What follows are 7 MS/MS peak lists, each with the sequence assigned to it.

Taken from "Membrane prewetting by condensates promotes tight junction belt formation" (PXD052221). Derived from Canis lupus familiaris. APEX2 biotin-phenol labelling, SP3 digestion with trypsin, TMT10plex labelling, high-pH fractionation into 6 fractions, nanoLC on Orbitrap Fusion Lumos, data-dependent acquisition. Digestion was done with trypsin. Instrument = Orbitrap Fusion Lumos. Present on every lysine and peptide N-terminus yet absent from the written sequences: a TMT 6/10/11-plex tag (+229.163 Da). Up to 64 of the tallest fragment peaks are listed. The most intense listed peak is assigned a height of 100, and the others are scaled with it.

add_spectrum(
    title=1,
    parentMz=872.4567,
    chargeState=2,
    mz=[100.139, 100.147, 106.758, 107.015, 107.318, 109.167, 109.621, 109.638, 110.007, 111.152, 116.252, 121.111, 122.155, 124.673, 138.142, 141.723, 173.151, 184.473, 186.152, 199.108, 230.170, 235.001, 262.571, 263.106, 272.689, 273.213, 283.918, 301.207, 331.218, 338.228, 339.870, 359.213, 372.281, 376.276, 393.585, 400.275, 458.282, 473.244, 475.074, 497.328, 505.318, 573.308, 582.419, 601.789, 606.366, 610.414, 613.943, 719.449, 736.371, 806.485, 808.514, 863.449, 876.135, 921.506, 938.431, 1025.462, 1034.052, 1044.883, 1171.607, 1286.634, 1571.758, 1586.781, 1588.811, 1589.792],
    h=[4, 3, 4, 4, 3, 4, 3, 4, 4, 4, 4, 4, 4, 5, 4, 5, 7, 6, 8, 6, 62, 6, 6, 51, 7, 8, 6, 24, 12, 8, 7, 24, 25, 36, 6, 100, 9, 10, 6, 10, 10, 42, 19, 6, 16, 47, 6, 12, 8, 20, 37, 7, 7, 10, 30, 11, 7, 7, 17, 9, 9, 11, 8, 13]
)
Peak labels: 376.276 y1 +K, 505.318 y2 +E, 606.366 y3 +T, 719.449 y4 +L, 806.485 y5 +S, 921.506 y6 +D, 1171.607 y8 +YS, 1286.634 y9 +D, 359.213 b1 +E, 458.282 b2 +V, 573.308 b3 +D, 736.371 b4 +Y, 938.431 b6 +SD, 1025.462 b7 +S, 331.218 a1, 863.449 parent-H2O++, 230.170 intact tag
Best match: EVDYSDSLTEK 99%
Error: +0.5 ppm; Explained intensity: 38%; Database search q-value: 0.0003

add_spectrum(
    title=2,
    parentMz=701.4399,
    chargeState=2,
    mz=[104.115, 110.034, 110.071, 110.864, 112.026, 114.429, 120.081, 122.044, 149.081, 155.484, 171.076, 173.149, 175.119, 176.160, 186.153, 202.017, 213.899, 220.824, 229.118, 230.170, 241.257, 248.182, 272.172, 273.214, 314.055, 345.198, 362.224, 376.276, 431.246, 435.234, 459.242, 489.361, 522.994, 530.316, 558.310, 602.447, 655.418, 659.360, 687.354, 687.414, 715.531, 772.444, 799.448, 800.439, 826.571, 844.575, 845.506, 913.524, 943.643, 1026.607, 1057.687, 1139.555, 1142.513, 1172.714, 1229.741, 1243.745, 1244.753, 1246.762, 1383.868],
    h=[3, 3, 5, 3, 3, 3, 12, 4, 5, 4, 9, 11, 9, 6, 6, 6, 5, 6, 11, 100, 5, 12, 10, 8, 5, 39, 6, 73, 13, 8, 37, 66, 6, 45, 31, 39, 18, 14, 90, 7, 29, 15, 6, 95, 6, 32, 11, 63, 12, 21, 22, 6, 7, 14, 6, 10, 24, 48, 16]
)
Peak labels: 376.276 y1 +K, 489.361 y2 +L, 602.447 y3 +I, 715.531 y4 +L, 844.575 y5 +E, 943.643 y6 +V, 1057.687 y7 +N, 345.198 b1 +D, 459.242 b2 +N, 558.310 b3 +V, 687.354 b4 +E, 800.439 b5 +L, 913.524 b6 +I, 1026.607 b7 +L, 826.571 y5-H2O, 431.246 a2, 530.316 a3, 659.360 a4, 772.444 a5, 229.118 internal VE, 230.170 intact tag
Best match: DNVELILK 99%
Error: +0.6 ppm; Explained intensity: 72%; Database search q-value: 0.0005

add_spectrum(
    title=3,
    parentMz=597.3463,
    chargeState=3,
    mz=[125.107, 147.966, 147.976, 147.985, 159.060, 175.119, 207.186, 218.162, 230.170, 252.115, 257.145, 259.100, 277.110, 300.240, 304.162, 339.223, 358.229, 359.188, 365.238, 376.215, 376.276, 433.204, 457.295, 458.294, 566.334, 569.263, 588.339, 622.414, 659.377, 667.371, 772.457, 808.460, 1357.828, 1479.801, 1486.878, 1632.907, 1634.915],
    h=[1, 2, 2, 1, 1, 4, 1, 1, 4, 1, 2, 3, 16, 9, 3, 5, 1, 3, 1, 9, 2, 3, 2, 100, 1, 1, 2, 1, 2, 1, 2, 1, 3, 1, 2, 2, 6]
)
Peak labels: 175.119 y1 +R, 304.162 y2 +E, 433.204 y3 +E, 566.334 y7++, 667.371 y9++ +MA, 358.229 b1 +Q, 457.295 b2 +V, 588.339 b3 +M, 659.377 b4 +A, 772.457 b5 +L, 1357.828 b8 +LKD, 1486.878 b9 +E, 808.460 b10++ +E, 230.170 intact tag
Best match: QVMALLKDEER 90%
Error: -0.2 ppm; Explained intensity: 15%; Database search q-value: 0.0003

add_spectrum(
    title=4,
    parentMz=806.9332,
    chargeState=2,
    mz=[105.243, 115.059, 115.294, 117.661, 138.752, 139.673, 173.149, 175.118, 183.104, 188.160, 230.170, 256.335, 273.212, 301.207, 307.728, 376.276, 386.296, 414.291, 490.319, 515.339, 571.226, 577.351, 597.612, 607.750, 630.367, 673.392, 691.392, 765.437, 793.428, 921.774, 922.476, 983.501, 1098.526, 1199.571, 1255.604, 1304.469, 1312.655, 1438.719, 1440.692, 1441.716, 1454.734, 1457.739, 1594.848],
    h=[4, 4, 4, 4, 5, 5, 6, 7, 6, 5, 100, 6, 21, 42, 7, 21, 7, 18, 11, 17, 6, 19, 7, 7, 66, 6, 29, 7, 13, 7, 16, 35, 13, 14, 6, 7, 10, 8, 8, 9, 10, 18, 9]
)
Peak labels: 376.276 y1 +K, 490.319 y2 +N, 577.351 y3 +S, 691.392 y4 +N, 983.501 y6 +YE, 1098.526 y7 +D, 1199.571 y8 +T, 1312.655 y9 +L, 301.207 b1 +A, 414.291 b2 +L, 515.339 b3 +T, 630.367 b4 +D, 793.428 b5 +Y, 922.476 b6 +E, 273.212 a1, 386.296 a2, 765.437 a5, 230.170 intact tag
Best match: ALTDYENSNK 99%
Error: +0.5 ppm; Explained intensity: 73%; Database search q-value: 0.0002

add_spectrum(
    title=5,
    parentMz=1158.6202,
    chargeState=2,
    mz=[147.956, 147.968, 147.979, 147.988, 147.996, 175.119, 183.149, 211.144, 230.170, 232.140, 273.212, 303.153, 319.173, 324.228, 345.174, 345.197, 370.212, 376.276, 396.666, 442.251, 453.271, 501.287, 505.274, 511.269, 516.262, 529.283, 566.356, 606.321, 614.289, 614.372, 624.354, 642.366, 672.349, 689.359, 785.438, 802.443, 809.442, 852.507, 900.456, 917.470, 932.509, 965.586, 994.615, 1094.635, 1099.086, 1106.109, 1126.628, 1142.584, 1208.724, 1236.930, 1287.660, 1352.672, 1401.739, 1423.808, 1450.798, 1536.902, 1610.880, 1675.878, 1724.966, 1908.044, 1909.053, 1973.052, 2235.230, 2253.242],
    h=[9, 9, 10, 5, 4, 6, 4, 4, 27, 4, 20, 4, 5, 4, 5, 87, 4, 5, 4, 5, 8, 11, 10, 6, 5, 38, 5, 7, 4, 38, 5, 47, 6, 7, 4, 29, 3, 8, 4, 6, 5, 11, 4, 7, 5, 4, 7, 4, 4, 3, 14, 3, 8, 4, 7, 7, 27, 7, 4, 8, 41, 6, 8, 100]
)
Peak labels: 175.119 y1 +R, 232.140 y2 +G, 319.173 y3 +S, 505.274 y5 +SV, 606.321 y6 +T, 345.197 b1 +D, 442.251 b2 +P, 529.283 b3 +S, 642.366 b4 +L, 852.507 b6 +PL, 965.586 b7 +L, 1094.635 b8 +E, 1450.798 b11 +LQD, 689.359 y7-CH4SO, 802.443 y8-CH4SO, 917.470 y9-CH4SO, 1287.660 y12-CH4SO, 1610.880 y15-CH4SO, 1908.044 y18-CH4SO, 511.269 b3-H2O, 624.354 b4-H2O, 501.287 a3, 614.372 a4, 1126.628 parent-CH4SO++, 324.228 internal LPL, 453.271 internal PLLE, 566.356 internal PLLEL, 230.170 intact tag
Best match: DPSLPLLELQDIM[Oxidation]TSVSGR 99%
Error: +0.6 ppm; Explained intensity: 58%; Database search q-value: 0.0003

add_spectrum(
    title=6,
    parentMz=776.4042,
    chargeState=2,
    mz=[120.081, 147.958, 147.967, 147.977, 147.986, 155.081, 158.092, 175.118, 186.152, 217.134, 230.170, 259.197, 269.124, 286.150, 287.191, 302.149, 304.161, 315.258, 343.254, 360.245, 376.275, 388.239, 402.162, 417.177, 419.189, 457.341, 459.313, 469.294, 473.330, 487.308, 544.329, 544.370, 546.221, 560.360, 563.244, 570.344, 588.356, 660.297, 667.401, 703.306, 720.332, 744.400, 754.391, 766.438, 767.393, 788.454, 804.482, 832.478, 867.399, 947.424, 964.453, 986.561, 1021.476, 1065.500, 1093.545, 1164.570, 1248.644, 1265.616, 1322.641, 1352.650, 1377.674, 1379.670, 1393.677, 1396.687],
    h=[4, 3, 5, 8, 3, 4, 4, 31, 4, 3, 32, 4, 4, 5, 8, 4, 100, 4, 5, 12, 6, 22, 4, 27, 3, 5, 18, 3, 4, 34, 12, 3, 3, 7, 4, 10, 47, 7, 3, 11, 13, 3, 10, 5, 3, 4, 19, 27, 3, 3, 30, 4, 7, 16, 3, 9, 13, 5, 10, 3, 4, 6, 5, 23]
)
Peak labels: 175.118 y1 +R, 304.161 y2 +E, 419.189 y3 +D, 720.332 y6 +PGF, 867.399 y7 +F, 964.453 y8 +P, 1065.500 y9 +T, 1164.570 y10 +V, 1265.616 y11 +T, 287.191 b1 +G, 388.239 b2 +T, 487.308 b3 +V, 588.356 b4 +T, 832.478 b6 +PF, 1248.644 b10, 158.092 y1-NH3, 286.150 y2-H2O, 402.162 y3-NH3, 703.306 y6-NH3, 947.424 y8-NH3, 469.294 b3-H2O, 570.344 b4-H2O, 667.401 b5-H2O, 259.197 a1, 360.245 a2, 459.313 a3, 560.360 a4, 804.482 a6, 767.393 parent-H2O++, 155.081 internal PG, 302.149 internal FPG, 417.177 internal PGFD, 546.221 internal PGFDE, 120.081 immonium F, 230.170 intact tag
Best match: GTVTPFPGFDER 99%
Error: +0.4 ppm; Explained intensity: 77%; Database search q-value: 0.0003

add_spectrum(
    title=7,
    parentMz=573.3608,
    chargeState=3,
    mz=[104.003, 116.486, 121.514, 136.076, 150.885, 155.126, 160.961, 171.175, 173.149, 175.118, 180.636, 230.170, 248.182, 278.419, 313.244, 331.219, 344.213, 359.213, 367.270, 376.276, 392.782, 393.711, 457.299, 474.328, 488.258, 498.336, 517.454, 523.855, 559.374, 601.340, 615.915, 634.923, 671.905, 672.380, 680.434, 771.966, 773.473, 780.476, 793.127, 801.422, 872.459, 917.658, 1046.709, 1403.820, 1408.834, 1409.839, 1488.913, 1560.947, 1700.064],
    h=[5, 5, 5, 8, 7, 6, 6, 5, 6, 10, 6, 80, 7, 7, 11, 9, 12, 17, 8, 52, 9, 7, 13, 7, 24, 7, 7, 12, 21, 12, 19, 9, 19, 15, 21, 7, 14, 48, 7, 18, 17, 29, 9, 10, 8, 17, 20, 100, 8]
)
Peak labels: 376.276 y1 +K, 367.270 y2++ +K, 917.658 y4 +AL, 1046.709 y5 +E, 523.855 y5++, 559.374 y6++ +A, 615.915 y7++ +L, 680.434 y8++ +E, 359.213 b1 +E, 488.258 b2 +E, 601.340 b3 +L, 672.380 b4 +A, 801.422 b5 +E, 872.459 b6 +A, 671.905 b8++ +LK, 331.219 a1, 230.170 intact tag
Best match: EELAEALKK 99%
Error: +0.7 ppm; Explained intensity: 49%; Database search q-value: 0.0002